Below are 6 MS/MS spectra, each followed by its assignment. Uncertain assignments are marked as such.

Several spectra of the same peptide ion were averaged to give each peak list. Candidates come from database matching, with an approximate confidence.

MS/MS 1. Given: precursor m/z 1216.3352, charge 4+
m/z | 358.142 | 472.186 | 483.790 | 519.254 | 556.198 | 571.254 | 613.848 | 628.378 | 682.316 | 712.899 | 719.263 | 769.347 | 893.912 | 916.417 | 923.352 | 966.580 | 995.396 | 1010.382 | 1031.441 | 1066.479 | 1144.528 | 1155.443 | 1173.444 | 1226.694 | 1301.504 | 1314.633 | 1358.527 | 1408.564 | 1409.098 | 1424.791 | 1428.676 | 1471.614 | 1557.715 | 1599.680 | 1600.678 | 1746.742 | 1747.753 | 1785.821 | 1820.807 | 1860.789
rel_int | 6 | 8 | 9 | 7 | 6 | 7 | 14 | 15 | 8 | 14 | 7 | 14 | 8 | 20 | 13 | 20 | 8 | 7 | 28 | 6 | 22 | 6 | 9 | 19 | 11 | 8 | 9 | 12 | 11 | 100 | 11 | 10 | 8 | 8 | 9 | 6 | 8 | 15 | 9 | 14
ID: FMSTAM[Oxidation]FYPC[Carbamidomethyl]N[Deamidated]YGYINHTLSLDGDPVDVLVPTPYPLQPGSVIR, outside chance, 30%; else FM[Oxidation]STAMFYPC[Carbamidomethyl]NYGYIN[Deamidated]HTLSLDGDPVDVLVPTPYPLQPGSVIR, outside chance, 15%; else FM[Oxidation]STAMFYPC[Carbamidomethyl]N[Deamidated]YGYINHTLSLDGDPVDVLVPTPYPLQPGSVIR, outside chance, 15%; else another sequence or form, uncertain, 40%
Fragment annotation (top candidate): 483.790 y9(2+), 613.848 y11(2+), 628.378 y6, 712.899 y13(2+), 966.580 y9, 995.396 b8, 1226.694 y11, 1424.791 y13

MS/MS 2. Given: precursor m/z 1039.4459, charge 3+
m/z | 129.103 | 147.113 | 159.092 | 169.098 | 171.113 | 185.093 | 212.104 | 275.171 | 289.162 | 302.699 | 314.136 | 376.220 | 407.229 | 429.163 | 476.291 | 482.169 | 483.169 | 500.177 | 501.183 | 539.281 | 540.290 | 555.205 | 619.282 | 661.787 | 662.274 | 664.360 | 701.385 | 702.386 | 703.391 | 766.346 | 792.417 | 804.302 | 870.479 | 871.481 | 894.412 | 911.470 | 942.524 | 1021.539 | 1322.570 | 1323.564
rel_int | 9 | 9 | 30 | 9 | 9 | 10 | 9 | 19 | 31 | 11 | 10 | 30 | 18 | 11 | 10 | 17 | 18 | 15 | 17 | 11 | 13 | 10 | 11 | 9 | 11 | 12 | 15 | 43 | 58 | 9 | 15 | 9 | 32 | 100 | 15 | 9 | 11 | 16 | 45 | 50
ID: ETTDSGMTTN[Deamidated]NPTLQTTPTDDQFTNN[Deamidated]GGR, outside chance, 30%; else ETTDSGMTTNN[Deamidated]PTLQTTPTDDQFTNN[Deamidated]GGR, outside chance, 25%; else another sequence or form, uncertain, 45%
Fragment annotation (top candidate): 289.162 y3, 314.136 b3-H2O, 429.163 b4-H2O, 619.282 y6, 661.787 y12(2+), 766.346 y7, 894.412 y8, 1322.570 y12, 1323.564 y12 13C

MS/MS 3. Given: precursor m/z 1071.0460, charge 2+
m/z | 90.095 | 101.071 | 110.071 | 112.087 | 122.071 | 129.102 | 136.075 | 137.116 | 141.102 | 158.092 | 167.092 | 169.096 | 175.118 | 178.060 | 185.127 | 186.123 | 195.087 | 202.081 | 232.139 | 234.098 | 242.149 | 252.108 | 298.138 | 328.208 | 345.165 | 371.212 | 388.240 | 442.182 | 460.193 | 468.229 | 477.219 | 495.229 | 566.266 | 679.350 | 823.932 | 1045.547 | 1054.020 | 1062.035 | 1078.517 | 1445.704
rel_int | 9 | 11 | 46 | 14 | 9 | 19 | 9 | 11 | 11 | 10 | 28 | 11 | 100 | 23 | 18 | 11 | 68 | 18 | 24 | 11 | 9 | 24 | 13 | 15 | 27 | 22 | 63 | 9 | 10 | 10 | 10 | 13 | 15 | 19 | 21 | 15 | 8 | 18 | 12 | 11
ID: GHGKDALGQVDIVANYN[Deamidated]GRR, probable, 90%
Fragment annotation: 101.071 immonium Q, 110.071 immonium H, 112.087 immonium R-NH3, 136.075 immonium Y, 158.092 y1-NH3, 167.092 a2, 175.118 y1, 185.127 internal AL, 186.123 internal GK, 195.087 b2, 234.098 b3-H2O, 242.149 internal ALG, 252.108 b3, 371.212 y3-NH3, 388.240 y3, 477.219 b5-H2O, 495.229 b5, 566.266 b6, 679.350 b7, 823.932 y15(2+), 1062.035 p-H2O(2+), 1078.517 b11, 1445.704 y13-NH3

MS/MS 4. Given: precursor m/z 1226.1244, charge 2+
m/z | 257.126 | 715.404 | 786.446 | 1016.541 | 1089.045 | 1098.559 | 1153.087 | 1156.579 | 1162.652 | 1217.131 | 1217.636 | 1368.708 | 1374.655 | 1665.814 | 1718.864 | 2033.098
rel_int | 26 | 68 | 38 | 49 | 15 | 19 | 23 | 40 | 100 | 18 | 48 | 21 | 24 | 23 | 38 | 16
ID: GAQYPAEHNVGHLYKAPETLQK, probable, 90%
Fragment annotation: 257.126 b3, 715.404 y6, 786.446 y7, 1016.541 y18(2+), 1089.045 b20(2+), 1153.087 b21(2+), 1217.131 p-H2O(2+), 1217.636 p-NH3(2+), 1374.655 b13, 1665.814 b15, 1718.864 b16-H2O

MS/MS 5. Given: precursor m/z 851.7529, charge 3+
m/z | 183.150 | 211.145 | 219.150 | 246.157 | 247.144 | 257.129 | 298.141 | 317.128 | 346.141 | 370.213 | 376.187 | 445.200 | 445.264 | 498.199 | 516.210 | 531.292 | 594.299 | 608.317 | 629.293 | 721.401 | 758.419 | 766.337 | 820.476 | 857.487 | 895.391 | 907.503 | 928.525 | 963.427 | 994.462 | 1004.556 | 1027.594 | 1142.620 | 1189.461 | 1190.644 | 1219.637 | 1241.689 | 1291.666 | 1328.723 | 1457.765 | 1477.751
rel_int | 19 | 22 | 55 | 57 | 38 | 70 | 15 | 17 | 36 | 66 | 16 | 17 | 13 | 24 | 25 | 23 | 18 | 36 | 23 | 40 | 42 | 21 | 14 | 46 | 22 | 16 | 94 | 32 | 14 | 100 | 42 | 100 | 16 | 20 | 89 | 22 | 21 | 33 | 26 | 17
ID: E[Glu->pyro-Glu]YASTIMNAIWTGEPSVIYGNVR, secure, 99%
Fragment annotation: 317.128 internal MNA, 346.141 b3, 516.210 b5-H2O, 608.317 y5, 629.293 b6-H2O, 721.401 y6, 820.476 y7, 907.503 y8, 963.427 b9, 1004.556 y9, 1291.666 y12, 1477.751 y13

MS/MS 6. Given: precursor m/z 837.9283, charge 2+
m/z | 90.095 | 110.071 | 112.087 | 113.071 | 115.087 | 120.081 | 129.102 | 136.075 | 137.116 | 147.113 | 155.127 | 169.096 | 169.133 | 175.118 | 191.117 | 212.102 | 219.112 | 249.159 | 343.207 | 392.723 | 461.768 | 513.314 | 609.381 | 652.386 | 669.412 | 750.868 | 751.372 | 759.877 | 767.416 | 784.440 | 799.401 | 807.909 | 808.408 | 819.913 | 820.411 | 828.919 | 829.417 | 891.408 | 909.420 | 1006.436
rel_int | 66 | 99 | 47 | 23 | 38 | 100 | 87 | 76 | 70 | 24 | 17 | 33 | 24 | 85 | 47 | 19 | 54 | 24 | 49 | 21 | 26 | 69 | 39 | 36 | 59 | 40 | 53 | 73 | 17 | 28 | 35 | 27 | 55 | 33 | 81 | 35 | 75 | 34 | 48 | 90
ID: FAACNLDRN[Deamidated]GLRPAR, probable, 90%
Fragment annotation: 112.087 immonium R-NH3, 120.081 immonium F, 175.118 y1, 191.117 a2, 219.112 b2, 343.207 y3, 392.723 y7(2+), 652.386 y6-NH3, 669.412 y6, 750.868 b14(2+), 751.372 b14(2+) 13C, 767.416 y7-NH3, 784.440 y7, 828.919 p-H2O(2+), 829.417 p-NH3(2+), 891.408 b8, 1006.436 b9

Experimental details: The sample was obtained from Escherichia coli. Acquired with HCD fragmentation.